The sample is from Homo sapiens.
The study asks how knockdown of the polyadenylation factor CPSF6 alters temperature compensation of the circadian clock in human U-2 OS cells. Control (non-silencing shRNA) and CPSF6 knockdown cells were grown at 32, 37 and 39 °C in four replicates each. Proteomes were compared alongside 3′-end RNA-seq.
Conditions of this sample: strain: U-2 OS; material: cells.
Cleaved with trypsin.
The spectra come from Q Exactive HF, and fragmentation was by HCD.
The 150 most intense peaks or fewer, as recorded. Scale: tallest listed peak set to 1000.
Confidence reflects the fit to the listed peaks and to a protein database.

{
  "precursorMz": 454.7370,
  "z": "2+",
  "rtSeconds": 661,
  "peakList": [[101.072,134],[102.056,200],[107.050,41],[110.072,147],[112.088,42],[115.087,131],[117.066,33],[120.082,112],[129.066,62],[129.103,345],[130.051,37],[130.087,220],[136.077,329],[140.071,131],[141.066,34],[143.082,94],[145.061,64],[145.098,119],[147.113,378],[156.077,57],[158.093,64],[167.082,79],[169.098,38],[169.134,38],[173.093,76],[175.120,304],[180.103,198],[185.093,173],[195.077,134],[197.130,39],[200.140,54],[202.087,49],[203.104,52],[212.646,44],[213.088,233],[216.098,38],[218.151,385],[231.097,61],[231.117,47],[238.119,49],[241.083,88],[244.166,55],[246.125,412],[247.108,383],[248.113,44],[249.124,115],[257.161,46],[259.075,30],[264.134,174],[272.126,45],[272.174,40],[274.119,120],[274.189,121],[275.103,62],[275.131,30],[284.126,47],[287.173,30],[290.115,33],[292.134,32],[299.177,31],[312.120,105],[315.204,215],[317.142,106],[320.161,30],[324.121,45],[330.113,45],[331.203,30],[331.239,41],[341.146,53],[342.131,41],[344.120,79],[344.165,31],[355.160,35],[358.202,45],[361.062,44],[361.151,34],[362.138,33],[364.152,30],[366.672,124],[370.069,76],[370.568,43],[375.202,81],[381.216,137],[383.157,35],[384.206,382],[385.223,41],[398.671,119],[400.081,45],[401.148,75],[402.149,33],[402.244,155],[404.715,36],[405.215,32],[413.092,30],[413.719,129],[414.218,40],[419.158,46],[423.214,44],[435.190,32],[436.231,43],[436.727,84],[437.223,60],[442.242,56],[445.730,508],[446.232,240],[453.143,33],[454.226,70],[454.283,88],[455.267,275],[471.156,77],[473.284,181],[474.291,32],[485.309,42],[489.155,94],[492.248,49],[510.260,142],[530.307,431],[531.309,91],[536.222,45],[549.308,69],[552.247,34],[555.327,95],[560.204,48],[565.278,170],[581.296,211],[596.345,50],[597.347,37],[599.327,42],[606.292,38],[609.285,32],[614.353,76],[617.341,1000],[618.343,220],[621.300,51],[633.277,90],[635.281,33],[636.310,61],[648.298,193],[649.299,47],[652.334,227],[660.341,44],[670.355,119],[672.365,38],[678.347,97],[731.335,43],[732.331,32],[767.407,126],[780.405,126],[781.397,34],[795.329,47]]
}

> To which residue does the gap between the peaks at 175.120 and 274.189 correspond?
The peaks are 99.069 apart, matching valine (V) with residue mass 99.068.

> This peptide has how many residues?
The peptide has 8 residues.

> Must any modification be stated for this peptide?
No, none.

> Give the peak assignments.
617.341 y(6), 445.730 precursor-H2O^2, 530.307 y(5), 136.077 imm Y, 175.120 y(1), 446.232 precursor-H2O^2 iso1, 618.343 y(6) iso1, 473.284 y(4), 264.134 a(2), 402.244 y(3), 101.072 a(1), 780.405 y(7), 274.189 y(2), 274.119 b(2)-H2O, 531.309 y(5) iso1, 158.093 y(1)-NH3, 275.103 b(2)-NH3, 257.161 y(2)-NH3, 419.158 b(4)-NH3, 112.088 imm R-NH3, 599.327 y(6)-H2O, 385.223 y(3)-NH3, 216.098 SGA internal, 361.151 b(3)-H2O, 362.138 b(3)-NH3, 635.281 b(6), 474.291 y(4) iso1, 292.134 b(2)

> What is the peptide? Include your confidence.
QYSGAQVR, 99%

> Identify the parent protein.
Elongation factor 1-gamma (EEF1G, P26641), residues 23 to 30.

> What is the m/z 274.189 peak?
Assignment for m/z 274.189: y(2), i.e. the last 2 residues (VR), charge 1+.

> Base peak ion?
The peak at m/z 617.341 is assigned to y(6), which represents the last 6 residues (SGAQVR), charge 1+.